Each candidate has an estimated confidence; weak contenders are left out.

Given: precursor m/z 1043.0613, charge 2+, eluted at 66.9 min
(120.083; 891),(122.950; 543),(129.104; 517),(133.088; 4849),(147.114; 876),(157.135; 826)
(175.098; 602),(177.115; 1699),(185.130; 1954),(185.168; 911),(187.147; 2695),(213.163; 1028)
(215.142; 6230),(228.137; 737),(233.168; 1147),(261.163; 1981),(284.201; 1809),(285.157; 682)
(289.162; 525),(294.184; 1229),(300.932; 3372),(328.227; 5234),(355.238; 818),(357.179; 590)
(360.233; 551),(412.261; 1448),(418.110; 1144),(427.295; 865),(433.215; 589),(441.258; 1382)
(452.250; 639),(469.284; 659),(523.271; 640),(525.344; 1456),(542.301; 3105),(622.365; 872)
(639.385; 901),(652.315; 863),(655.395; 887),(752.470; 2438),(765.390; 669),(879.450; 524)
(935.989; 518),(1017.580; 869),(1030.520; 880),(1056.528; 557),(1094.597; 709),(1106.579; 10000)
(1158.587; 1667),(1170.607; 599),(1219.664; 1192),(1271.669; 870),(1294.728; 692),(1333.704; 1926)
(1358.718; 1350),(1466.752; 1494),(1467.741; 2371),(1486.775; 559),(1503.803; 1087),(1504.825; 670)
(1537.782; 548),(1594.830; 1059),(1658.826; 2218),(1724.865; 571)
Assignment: TILVGDQSIQDM(+15.99)LITFFK
ID confidence: 99%
Could also be: none in contention
Mods: oxidation on M12 | Monoisotopic mass: 2084.0864 Da | Share of listed intensity explained: 38% | Backbone bonds with an ion: 14 of 17
Fragment ions:
- 120.083: imm. F
- 129.104: y1-H2O
- 147.114: y1
- 187.147: a2
- 215.142: b2
- 294.184: y2
- 328.227: b3
- 357.179: int. IQD
- 427.295: b4
- 441.258: y3
- 542.301: y4
- 655.395: y5
- 879.450: y15(2+)
- 935.989: y16(2+)
- 1030.520: y8
- 1094.597: y9-CH4SO
- 1158.587: y9
- 1170.607: b11
- 1271.669: y10
- 1358.718: y11
- 1486.775: y12
- 1594.830: y14-CH4SO
- 1658.826: y14

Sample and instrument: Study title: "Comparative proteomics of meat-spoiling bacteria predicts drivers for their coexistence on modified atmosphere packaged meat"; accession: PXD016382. Experimental condition: material: bacterial cells; medium: meat simulation medium; time: exponential growth phase. Digestion was done with trypsin. Instrument = Q Exactive HF-X; fragmentation = HCD.